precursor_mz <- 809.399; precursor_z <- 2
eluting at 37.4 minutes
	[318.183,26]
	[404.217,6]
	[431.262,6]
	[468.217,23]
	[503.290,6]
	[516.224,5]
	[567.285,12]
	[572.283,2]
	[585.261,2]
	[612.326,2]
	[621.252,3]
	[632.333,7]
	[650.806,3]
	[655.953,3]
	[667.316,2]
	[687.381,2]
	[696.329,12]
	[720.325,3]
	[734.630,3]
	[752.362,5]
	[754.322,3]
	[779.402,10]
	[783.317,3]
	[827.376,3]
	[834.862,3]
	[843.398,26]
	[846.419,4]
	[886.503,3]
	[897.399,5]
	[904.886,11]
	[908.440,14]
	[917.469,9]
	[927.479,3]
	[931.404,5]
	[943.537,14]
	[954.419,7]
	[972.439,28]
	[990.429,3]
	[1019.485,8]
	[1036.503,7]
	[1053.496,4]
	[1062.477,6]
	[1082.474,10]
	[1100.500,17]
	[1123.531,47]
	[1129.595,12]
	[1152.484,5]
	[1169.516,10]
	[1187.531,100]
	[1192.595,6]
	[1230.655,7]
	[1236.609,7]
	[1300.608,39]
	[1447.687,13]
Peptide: VAFLSQEFEVSM[Oxidation]SK
Confidence in the match: very high, 99%
Modified residues: oxidation on M12 | Chemical formula: C72H112N16O24S | Calculated monoisotopic mass: 1616.7756 Da | Explained intensity: 71% | Cleavages seen: 9 of 13 | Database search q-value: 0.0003 | Measured neutral mass: 1616.783 Da
Assigned peaks:
	[318.183,26] <b3>
	[404.217,6] <y4-CH4SO>
	[431.262,6] <b4>
	[468.217,23] <y4>
	[503.290,6] <?>
	[516.224,5] <?>
	[567.285,12] <y5>
	[572.283,2] <?>
	[585.261,2] <y10-H2O²⁺>
	[612.326,2] <?>
	[621.252,3] <?>
	[632.333,7] <y6-CH4SO>
	[650.806,3] <y11²⁺>
	[655.953,3] <?>
	[667.316,2] <?>
	[687.381,2] <?>
	[696.329,12] <y6>
	[720.325,3] <?>
	[734.630,3] <?>
	[752.362,5] <?>
	[754.322,3] <?>
	[779.402,10] <y7-CH4SO>
	[783.317,3] <?>
	[827.376,3] <?>
	[834.862,3] <?>
	[843.398,26] <y7>
	[846.419,4] <?>
	[886.503,3] <?>
	[897.399,5] <?>
	[904.886,11] <?>
	[908.440,14] <y8-CH4SO>
	[917.469,9] <?>
	[927.479,3] <?>
	[931.404,5] <?>
	[943.537,14] <?>
	[954.419,7] <y8-H2O>
	[972.439,28] <y8>
	[990.429,3] <?>
	[1019.485,8] <?>
	[1036.503,7] <y9-CH4SO>
	[1053.496,4] <?>
	[1062.477,6] <?>
	[1082.474,10] <?>
	[1100.500,17] <y9>
	[1123.531,47] <y10-CH4SO>
	[1129.595,12] <?>
	[1152.484,5] <?>
	[1169.516,10] <y10-H2O>
	[1187.531,100] <y10>
	[1192.595,6] <?>
	[1230.655,7] <?>
	[1236.609,7] <?>
	[1300.608,39] <y11>
	[1447.687,13] <y12>

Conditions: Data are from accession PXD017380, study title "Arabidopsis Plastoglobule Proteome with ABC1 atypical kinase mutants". The sample was obtained from Arabidopsis thaliana. Conditions of this sample: strain: Col-0; time: 2.5 weeks growth; medium: soil, 16 hour photoperiod. Enzyme used for proteolysis: trypsin. The mass spectrometer was Q Exactive.